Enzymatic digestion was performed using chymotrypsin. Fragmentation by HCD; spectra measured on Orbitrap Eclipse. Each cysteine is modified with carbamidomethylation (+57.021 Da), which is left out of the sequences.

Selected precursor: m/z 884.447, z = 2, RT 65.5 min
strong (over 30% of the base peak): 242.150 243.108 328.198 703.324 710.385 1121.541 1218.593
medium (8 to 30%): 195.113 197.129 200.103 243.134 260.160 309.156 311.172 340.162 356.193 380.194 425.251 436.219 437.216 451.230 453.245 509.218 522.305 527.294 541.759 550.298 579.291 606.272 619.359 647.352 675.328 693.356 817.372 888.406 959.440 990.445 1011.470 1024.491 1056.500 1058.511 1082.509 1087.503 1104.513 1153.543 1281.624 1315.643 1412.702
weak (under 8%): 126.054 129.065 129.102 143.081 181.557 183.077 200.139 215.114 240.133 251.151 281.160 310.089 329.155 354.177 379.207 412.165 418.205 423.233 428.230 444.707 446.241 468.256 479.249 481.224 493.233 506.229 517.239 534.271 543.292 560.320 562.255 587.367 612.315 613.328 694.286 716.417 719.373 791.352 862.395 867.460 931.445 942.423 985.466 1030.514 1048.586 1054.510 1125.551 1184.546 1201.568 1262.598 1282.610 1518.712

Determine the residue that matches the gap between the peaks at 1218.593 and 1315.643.
It works out to 97.050, which fits proline (P) (residue mass 97.053).

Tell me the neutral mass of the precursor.
The calculation (m/z − 1.00728) × 2 returns 1766.879 Da.

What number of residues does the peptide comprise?
Length: 18 residues.

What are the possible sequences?
AGNIPPPPPGCPPNAAQL 99%

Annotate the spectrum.
129.065,b2
215.114,a3
242.150,y2-H2O
243.108,b3
243.134,y2-NH3
260.160,y2
309.156,int PPN
328.198,a4
354.177,int PNAA
356.193,b4
380.194,int PPNA
412.165,int PPGC
425.251,a5
436.219,b5-NH3
446.241,int PPPPG
451.230,int PPNAA
453.245,b5
509.218,int PPPGC
522.305,a6
543.292,int PPPPPG
550.298,b6
579.291,int PPNAAQ
606.272,int PPPPGC
613.328,y6
619.359,a7
647.352,b7
693.356,y7-NH3
710.385,y7
1024.491,y10
1030.514,a11
1058.511,b11
1104.513,y11-NH3
1121.541,y11
1201.568,y12-NH3
1218.593,y12
1315.643,y13
1412.702,y14

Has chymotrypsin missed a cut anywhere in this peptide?
None.

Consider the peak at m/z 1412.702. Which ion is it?
m/z 1412.702 = y14; the last 14 residues (PPPPPGCPPNAAQL), charge 1+.

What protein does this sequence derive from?
DAZ-associated protein 2 (DAZAP2, Q15038), residues 122 to 139.

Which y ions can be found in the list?
y2, y6, y7, y10, y11, y12, y13 and y14.